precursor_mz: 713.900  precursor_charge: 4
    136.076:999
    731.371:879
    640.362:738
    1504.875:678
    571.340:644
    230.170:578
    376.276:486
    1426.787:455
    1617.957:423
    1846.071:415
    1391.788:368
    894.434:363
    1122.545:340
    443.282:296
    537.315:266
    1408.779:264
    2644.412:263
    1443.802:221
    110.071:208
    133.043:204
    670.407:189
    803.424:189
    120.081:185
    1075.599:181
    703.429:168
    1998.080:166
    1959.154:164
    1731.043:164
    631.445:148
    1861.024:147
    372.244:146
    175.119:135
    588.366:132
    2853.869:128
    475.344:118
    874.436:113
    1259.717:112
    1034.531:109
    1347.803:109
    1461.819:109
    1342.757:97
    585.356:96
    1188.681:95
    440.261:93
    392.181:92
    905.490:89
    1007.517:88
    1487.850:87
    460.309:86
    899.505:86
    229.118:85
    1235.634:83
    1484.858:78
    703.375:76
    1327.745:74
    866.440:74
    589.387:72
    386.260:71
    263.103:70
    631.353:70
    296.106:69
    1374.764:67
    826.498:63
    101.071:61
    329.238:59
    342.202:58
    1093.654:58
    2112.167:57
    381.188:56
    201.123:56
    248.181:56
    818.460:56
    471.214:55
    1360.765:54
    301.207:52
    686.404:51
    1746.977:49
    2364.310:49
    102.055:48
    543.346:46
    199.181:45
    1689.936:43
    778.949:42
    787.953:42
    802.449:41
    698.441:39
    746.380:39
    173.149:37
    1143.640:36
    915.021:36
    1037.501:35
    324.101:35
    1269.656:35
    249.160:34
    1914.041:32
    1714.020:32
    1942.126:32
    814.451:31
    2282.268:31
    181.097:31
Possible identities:
  (tmt)-AAAQC(cam)YIDLIIK(tmt)ESDNNVK(tmt): high
Mods: a TMT 6/10/11-plex tag on the N-terminus, carbamidomethylation on C5, a TMT 6/10/11-plex tag on K12 and a TMT 6/10/11-plex tag on K19
Chemical formula: C117[13C]12H213N28[15N]3O38S
Monoisotopic mass: 2851.5722 Da
Backbone bonds with an ion: 18 of 18
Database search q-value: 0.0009
Order not shown by the fragments: none
Interpreted peaks: 376.28 y1 +K(tmt), 475.34 y2 +V, 589.39 y3 +N, 703.43 y4 +N, 818.46 y5 +D, 905.49 y6 +S, 1034.53 y7 +E, 1391.79 y8 +K(tmt), 1504.88 y9 +I, 1617.96 y10 +I, 1731.04 y11 +L, 1846.07 y12 +D, 1959.15 y13 +I, 301.21 b1 +(tmt)-A, 372.24 b2 +A, 443.28 b3 +A, 571.34 b4 +Q, 731.37 b5 +C(cam), 894.43 b6 +Y, 1007.52 b7 +I, 1122.55 b8 +D, 1235.63 b9 +L, 686.40 y4-NH3, 1374.76 y8-NH3, 1487.85 y9-NH3, 1714.02 y11-NH3, 915.02 y12-NH3^2+, 1942.13 y13-NH3, 543.35 a4, 703.38 a5, 866.44 a6, 1426.79 precursor^2+, 201.12 int(ID-CO), 229.12 int(ID), 296.11 int(C(cam)Y-CO), 324.10 int(C(cam)Y), 342.20 int(IDL), 392.18 int(YID), 101.07 imm. Q, 102.06 imm. E, 133.04 imm. C(cam), 136.08 imm. Y, 230.17 whole tag

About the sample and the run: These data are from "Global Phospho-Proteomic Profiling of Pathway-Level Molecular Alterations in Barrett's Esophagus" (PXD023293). Sample: Homo sapiens. The proteins underwent trypsin digestion. MS instrument: Q Exactive HF-X. Charge deconvolution was applied to those fragments whose charge was readable.